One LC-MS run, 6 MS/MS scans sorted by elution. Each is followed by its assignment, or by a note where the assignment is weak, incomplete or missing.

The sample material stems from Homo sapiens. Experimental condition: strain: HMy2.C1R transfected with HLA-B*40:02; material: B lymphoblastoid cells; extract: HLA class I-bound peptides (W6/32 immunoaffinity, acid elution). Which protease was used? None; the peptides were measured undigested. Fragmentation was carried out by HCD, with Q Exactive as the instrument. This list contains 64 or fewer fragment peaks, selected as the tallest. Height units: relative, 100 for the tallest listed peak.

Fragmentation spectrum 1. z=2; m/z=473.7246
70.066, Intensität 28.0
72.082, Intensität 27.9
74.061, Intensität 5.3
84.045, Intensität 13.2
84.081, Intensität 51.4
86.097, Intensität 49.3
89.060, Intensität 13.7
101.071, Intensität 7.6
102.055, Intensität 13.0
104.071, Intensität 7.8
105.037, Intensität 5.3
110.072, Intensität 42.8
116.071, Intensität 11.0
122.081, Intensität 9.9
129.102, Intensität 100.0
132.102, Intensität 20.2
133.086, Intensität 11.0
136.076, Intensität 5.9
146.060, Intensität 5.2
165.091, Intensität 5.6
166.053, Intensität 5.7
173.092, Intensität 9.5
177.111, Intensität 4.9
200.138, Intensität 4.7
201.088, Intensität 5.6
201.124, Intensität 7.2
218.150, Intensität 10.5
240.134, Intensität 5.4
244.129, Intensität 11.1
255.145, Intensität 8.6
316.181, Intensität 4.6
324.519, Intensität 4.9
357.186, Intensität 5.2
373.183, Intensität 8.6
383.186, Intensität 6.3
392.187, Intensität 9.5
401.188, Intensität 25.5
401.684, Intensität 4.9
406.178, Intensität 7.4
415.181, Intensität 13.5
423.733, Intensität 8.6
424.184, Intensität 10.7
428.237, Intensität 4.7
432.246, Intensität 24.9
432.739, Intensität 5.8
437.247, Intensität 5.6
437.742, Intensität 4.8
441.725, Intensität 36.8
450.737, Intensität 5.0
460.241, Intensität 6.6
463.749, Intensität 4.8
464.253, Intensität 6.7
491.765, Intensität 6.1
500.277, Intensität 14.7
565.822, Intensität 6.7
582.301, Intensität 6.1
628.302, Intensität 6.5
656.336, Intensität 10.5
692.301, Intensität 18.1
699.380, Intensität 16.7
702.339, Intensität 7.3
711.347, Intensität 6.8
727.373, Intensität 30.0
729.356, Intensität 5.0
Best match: unidentified

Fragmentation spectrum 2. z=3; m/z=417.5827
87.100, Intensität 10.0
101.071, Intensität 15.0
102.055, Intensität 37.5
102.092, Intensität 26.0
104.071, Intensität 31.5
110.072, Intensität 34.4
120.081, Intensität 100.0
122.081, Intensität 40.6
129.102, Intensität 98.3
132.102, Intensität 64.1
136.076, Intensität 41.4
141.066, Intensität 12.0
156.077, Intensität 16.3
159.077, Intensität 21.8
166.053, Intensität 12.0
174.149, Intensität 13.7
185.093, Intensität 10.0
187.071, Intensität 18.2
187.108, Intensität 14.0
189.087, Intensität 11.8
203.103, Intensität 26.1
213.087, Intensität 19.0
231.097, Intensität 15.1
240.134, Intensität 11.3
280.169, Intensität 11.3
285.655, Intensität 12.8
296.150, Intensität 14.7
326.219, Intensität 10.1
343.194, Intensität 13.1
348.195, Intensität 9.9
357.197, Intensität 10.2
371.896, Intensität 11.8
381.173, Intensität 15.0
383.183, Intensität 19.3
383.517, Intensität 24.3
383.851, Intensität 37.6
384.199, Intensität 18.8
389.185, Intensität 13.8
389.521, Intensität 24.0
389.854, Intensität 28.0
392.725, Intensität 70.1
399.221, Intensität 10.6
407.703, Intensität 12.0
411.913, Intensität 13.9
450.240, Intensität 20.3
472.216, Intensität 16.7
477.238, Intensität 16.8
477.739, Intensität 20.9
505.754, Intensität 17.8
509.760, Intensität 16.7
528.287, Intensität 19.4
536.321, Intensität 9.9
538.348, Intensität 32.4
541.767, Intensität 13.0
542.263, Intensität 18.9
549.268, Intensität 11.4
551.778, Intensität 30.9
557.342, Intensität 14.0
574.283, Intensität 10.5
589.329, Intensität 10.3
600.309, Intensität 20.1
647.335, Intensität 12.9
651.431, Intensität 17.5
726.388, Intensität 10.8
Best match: REGEKLIRLH (80%) / other (20%)
Peak annotations:
87.100, Intensität 10.0 [none]
101.071, Intensität 15.0 [none]
102.055, Intensität 37.5 [E immonium]
102.092, Intensität 26.0 [none]
104.071, Intensität 31.5 [none]
110.072, Intensität 34.4 [H immonium]
120.081, Intensität 100.0 [none]
122.081, Intensität 40.6 [none]
129.102, Intensität 98.3 [none]
132.102, Intensität 64.1 [none]
136.076, Intensität 41.4 [none]
141.066, Intensität 12.0 [none]
156.077, Intensität 16.3 [y1+]
159.077, Intensität 21.8 [none]
166.053, Intensität 12.0 [none]
174.149, Intensität 13.7 [none]
185.093, Intensität 10.0 [none]
187.071, Intensität 18.2 [none]
187.108, Intensität 14.0 [none]
189.087, Intensität 11.8 [none]
203.103, Intensität 26.1 [none]
213.087, Intensität 19.0 [none]
231.097, Intensität 15.1 [none]
240.134, Intensität 11.3 [none]
280.169, Intensität 11.3 [none]
285.655, Intensität 12.8 [none]
296.150, Intensität 14.7 [none]
326.219, Intensität 10.1 [y5++]
343.194, Intensität 13.1 [none]
348.195, Intensität 9.9 [b6-H2O++]
357.197, Intensität 10.2 [b6++]
371.896, Intensität 11.8 [none]
381.173, Intensität 15.0 [none]
383.183, Intensität 19.3 [none]
383.517, Intensität 24.3 [none]
383.851, Intensität 37.6 [none]
384.199, Intensität 18.8 [none]
389.185, Intensität 13.8 [none]
389.521, Intensität 24.0 [none]
389.854, Intensität 28.0 [none]
392.725, Intensität 70.1 [none]
399.221, Intensität 10.6 [none]
407.703, Intensität 12.0 [none]
411.913, Intensität 13.9 [prec-NH3+++]
450.240, Intensität 20.3 [none]
472.216, Intensität 16.7 [b4+]
477.238, Intensität 16.8 [none]
477.739, Intensität 20.9 [none]
505.754, Intensität 17.8 [none]
509.760, Intensität 16.7 [none]
528.287, Intensität 19.4 [none]
536.321, Intensität 9.9 [none]
538.348, Intensität 32.4 [y4+]
541.767, Intensität 13.0 [none]
542.263, Intensität 18.9 [none]
549.268, Intensität 11.4 [none]
551.778, Intensität 30.9 [none]
557.342, Intensität 14.0 [none]
574.283, Intensität 10.5 [none]
589.329, Intensität 10.3 [none]
600.309, Intensität 20.1 [b5+]
647.335, Intensität 12.9 [none]
651.431, Intensität 17.5 [y5+]
726.388, Intensität 10.8 [none]

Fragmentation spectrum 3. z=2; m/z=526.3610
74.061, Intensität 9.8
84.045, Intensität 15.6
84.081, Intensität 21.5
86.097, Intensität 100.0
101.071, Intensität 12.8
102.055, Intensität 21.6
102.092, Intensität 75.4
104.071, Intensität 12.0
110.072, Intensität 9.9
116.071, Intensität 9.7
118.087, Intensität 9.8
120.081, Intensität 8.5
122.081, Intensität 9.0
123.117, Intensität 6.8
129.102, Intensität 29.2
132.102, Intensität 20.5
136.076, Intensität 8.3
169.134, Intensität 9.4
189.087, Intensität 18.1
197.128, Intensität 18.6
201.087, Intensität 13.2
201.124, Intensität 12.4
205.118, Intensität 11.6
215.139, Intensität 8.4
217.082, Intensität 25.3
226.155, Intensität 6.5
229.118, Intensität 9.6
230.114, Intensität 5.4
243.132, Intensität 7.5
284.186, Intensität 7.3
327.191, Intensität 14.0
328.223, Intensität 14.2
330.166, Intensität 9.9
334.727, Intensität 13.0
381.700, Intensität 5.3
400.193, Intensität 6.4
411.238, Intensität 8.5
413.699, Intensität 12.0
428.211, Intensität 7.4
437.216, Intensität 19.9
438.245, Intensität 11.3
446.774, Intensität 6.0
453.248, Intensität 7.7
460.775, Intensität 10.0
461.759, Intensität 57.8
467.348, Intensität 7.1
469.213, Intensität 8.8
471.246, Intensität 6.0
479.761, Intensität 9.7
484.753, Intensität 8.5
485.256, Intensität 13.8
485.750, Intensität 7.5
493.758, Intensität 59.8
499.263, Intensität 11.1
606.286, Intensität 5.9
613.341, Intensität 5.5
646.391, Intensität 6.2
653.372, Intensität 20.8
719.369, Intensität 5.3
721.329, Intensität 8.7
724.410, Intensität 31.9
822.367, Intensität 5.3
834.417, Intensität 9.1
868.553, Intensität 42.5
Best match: unidentified

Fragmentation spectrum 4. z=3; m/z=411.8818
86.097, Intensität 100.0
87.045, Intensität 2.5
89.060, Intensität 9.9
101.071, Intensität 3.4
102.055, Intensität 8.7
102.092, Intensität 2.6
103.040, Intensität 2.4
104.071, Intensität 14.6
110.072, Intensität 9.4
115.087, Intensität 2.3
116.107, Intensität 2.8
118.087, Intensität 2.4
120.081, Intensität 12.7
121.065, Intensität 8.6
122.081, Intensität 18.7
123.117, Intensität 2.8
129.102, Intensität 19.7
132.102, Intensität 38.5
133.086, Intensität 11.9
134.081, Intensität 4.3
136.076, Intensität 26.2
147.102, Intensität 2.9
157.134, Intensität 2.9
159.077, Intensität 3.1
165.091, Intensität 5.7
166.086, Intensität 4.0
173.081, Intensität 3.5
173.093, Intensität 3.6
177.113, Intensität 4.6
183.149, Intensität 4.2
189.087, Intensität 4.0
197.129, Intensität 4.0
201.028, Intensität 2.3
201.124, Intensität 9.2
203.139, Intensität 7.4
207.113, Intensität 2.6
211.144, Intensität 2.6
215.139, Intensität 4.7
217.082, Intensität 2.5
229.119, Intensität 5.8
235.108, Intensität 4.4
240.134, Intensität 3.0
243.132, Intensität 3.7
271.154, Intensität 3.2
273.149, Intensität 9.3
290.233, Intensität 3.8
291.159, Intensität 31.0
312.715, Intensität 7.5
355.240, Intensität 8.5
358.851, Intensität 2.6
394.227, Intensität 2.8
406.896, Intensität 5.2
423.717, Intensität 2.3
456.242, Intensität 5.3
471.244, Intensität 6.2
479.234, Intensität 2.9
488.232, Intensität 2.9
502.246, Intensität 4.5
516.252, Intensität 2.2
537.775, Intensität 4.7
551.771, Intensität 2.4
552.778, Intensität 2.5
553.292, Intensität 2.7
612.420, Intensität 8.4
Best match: VEM[Oxidation]HNKIYAI (25%) / other (75%)
Peak annotations:
86.097, Intensität 100.0 [L/I immonium]
87.045, Intensität 2.5 [none]
89.060, Intensität 9.9 [none]
101.071, Intensität 3.4 [none]
102.055, Intensität 8.7 [E immonium]
102.092, Intensität 2.6 [none]
103.040, Intensität 2.4 [none]
104.071, Intensität 14.6 [none]
110.072, Intensität 9.4 [H immonium]
115.087, Intensität 2.3 [none]
116.107, Intensität 2.8 [none]
118.087, Intensität 2.4 [none]
120.081, Intensität 12.7 [none]
121.065, Intensität 8.6 [none]
122.081, Intensität 18.7 [none]
123.117, Intensität 2.8 [none]
129.102, Intensität 19.7 [none]
132.102, Intensität 38.5 [y1+]
133.086, Intensität 11.9 [none]
134.081, Intensität 4.3 [none]
136.076, Intensität 26.2 [Y immonium]
147.102, Intensität 2.9 [none]
157.134, Intensität 2.9 [none]
159.077, Intensität 3.1 [none]
165.091, Intensität 5.7 [none]
166.086, Intensität 4.0 [none]
173.081, Intensität 3.5 [none]
173.093, Intensität 3.6 [none]
177.113, Intensität 4.6 [none]
183.149, Intensität 4.2 [none]
189.087, Intensität 4.0 [none]
197.129, Intensität 4.0 [none]
201.028, Intensität 2.3 [none]
201.124, Intensität 9.2 [a2+]
203.139, Intensität 7.4 [y2+]
207.113, Intensität 2.6 [none]
211.144, Intensität 2.6 [none]
215.139, Intensität 4.7 [none]
217.082, Intensität 2.5 [none]
229.119, Intensität 5.8 [b2+]
235.108, Intensität 4.4 [none]
240.134, Intensität 3.0 [none]
243.132, Intensität 3.7 [none]
271.154, Intensität 3.2 [none]
273.149, Intensität 9.3 [none]
290.233, Intensität 3.8 [none]
291.159, Intensität 31.0 [none]
312.715, Intensität 7.5 [none]
355.240, Intensität 8.5 [none]
358.851, Intensität 2.6 [none]
394.227, Intensität 2.8 [none]
406.896, Intensität 5.2 [none]
423.717, Intensität 2.3 [none]
456.242, Intensität 5.3 [none]
471.244, Intensität 6.2 [none]
479.234, Intensität 2.9 [none]
488.232, Intensität 2.9 [none]
502.246, Intensität 4.5 [none]
516.252, Intensität 2.2 [b8++]
537.775, Intensität 4.7 [none]
551.771, Intensität 2.4 [b9++]
552.778, Intensität 2.5 [none]
553.292, Intensität 2.7 [none]
612.420, Intensität 8.4 [none]

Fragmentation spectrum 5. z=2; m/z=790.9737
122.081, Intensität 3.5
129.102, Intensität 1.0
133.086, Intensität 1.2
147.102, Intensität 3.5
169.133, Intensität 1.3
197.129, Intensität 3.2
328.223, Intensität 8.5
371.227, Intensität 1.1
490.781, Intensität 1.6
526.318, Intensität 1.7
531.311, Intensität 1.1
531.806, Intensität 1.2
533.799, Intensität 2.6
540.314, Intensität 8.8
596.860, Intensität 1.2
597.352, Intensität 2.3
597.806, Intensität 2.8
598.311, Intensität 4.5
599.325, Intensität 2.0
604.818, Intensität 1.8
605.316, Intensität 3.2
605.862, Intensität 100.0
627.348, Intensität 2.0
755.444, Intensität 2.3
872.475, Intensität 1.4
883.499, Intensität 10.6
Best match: no peptide assigned

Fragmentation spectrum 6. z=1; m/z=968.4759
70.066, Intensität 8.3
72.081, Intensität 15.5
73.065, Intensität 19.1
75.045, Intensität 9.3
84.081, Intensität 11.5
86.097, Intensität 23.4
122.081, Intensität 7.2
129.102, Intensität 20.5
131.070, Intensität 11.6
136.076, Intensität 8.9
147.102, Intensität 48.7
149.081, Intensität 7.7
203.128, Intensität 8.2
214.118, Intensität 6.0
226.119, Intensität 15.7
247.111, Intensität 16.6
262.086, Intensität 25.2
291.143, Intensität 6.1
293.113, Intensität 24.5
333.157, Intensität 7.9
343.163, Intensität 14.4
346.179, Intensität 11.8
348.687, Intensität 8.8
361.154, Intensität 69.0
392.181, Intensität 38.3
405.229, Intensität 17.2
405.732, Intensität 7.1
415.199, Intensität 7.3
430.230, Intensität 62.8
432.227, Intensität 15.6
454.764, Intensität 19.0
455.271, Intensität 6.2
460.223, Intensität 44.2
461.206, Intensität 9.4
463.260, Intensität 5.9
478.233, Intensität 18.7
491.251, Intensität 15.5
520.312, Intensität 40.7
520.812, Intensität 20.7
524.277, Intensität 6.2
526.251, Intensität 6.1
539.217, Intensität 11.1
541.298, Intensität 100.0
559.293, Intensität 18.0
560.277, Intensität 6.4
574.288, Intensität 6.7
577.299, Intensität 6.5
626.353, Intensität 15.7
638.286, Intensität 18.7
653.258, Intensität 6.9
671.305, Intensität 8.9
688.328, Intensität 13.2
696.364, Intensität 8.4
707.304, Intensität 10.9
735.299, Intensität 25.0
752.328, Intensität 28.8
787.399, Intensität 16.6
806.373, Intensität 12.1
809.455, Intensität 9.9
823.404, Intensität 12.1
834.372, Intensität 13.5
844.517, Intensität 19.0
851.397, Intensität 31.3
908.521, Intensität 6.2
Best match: YEVVM[Oxidation]NVV (99%)
Calculated mass: 967.4685 Da | Explained intensity: 38% | Backbone bonds with an ion: 6 of 7 | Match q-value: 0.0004
Peak annotations:
70.066, Intensität 8.3 [none]
72.081, Intensität 15.5 [V immonium]
73.065, Intensität 19.1 [none]
75.045, Intensität 9.3 [none]
84.081, Intensität 11.5 [none]
86.097, Intensität 23.4 [none]
122.081, Intensität 7.2 [none]
129.102, Intensität 20.5 [none]
131.070, Intensität 11.6 [none]
136.076, Intensität 8.9 [Y immonium]
147.102, Intensität 48.7 [none]
149.081, Intensität 7.7 [none]
203.128, Intensität 8.2 [none]
214.118, Intensität 6.0 [none]
226.119, Intensität 15.7 [none]
247.111, Intensität 16.6 [none]
262.086, Intensität 25.2 [none]
291.143, Intensität 6.1 [none]
293.113, Intensität 24.5 [b2+]
333.157, Intensität 7.9 [none]
343.163, Intensität 14.4 [none]
346.179, Intensität 11.8 [VVM[Oxidation] internal]
348.687, Intensität 8.8 [none]
361.154, Intensität 69.0 [VM[Oxidation]N internal]
392.181, Intensität 38.3 [b3+]
405.229, Intensität 17.2 [none]
405.732, Intensität 7.1 [none]
415.199, Intensität 7.3 [none]
430.230, Intensität 62.8 [none]
432.227, Intensität 15.6 [none]
454.764, Intensität 19.0 [none]
455.271, Intensität 6.2 [none]
460.223, Intensität 44.2 [y4-H2O+]
461.206, Intensität 9.4 [y4-NH3+]
463.260, Intensität 5.9 [none]
478.233, Intensität 18.7 [y4+]
491.251, Intensität 15.5 [b4+]
520.312, Intensität 40.7 [none]
520.812, Intensität 20.7 [none]
524.277, Intensität 6.2 [none]
526.251, Intensität 6.1 [none]
539.217, Intensität 11.1 [none]
541.298, Intensität 100.0 [none]
559.293, Intensität 18.0 [none]
560.277, Intensität 6.4 [y5-NH3+]
574.288, Intensität 6.7 [b5-CH4SO+]
577.299, Intensität 6.5 [y5+]
626.353, Intensität 15.7 [none]
638.286, Intensität 18.7 [b5+]
653.258, Intensität 6.9 [none]
671.305, Intensität 8.9 [none]
688.328, Intensität 13.2 [b6-CH4SO+]
696.364, Intensität 8.4 [none]
707.304, Intensität 10.9 [none]
735.299, Intensität 25.0 [b6-NH3+]
752.328, Intensität 28.8 [b6+]
787.399, Intensität 16.6 [y7-H2O+]
806.373, Intensität 12.1 [none]
809.455, Intensität 9.9 [none]
823.404, Intensität 12.1 [a7+]
834.372, Intensität 13.5 [b7-NH3+]
844.517, Intensität 19.0 [none]
851.397, Intensität 31.3 [b7+]
908.521, Intensität 6.2 [none]